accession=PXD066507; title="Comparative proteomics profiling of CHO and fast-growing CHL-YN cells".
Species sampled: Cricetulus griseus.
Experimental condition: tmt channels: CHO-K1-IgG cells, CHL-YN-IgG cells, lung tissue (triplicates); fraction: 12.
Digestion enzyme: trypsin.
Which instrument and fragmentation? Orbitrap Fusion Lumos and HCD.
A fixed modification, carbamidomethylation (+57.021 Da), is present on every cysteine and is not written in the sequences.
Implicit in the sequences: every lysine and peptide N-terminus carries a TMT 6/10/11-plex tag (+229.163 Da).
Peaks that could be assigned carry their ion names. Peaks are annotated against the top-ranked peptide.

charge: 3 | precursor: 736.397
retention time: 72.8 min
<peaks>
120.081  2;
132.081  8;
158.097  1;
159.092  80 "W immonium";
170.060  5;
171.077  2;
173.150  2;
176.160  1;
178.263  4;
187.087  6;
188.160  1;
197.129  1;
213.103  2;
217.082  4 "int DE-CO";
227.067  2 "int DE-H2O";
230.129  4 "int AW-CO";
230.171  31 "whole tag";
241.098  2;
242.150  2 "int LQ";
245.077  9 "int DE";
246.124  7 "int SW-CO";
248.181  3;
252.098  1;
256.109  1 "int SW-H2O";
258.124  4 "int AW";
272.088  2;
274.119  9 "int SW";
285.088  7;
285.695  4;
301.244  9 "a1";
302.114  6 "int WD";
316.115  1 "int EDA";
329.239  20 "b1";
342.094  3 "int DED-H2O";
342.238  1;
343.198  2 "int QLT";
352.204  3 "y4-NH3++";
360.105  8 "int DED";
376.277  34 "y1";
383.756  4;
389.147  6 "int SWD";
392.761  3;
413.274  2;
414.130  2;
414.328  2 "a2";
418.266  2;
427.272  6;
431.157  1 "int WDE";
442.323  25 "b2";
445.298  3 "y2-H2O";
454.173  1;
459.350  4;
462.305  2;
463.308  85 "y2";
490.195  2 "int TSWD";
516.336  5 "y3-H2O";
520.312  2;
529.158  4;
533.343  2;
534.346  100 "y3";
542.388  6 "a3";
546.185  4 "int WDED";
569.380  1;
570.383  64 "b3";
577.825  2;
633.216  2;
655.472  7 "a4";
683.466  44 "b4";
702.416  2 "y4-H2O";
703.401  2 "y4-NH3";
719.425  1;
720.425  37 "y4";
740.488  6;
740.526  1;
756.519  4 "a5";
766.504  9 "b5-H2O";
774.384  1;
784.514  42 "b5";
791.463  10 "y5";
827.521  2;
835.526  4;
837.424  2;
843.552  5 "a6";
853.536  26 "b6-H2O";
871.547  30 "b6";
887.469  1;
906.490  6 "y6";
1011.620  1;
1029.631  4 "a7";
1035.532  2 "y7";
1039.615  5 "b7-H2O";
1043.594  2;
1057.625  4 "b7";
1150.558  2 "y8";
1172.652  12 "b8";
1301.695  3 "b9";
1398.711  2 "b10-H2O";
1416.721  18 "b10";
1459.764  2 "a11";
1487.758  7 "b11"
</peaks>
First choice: VLQLTSWDEDAWASK
Confidence in the match: almost certain
Close rivals: n/a
Mods: only the fixed ones | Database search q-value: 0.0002 | Observed mass: 2206.169 Da